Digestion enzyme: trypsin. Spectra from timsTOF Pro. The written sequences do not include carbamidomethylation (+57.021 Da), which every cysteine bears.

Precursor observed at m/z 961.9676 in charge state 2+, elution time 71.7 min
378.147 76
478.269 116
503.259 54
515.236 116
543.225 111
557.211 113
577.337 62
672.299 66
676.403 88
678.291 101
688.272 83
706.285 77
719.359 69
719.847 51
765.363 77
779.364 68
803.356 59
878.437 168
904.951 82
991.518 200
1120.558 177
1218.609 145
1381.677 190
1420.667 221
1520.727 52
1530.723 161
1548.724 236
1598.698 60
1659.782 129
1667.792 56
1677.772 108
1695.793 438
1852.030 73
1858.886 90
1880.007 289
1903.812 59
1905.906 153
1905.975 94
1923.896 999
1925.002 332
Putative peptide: YTMFYNGNANAVVALM(ox)K
Probability: 90%
Alternatives: none in contention
Modified residues: oxidation on M16 | Monoisotopic mass: 1921.9066 Da | Backbone bonds with an ion: 5 of 16 | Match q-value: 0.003 | Order taken from the database: Y1-F4, N6-A11, A14-K17
Fragment matches: 478.269 = y4; 543.225 = b4; 678.291 = a5; 676.403 = y6; 688.272 = b5-18; 706.285 = b5; 378.147 = b3-18; 577.337 = y5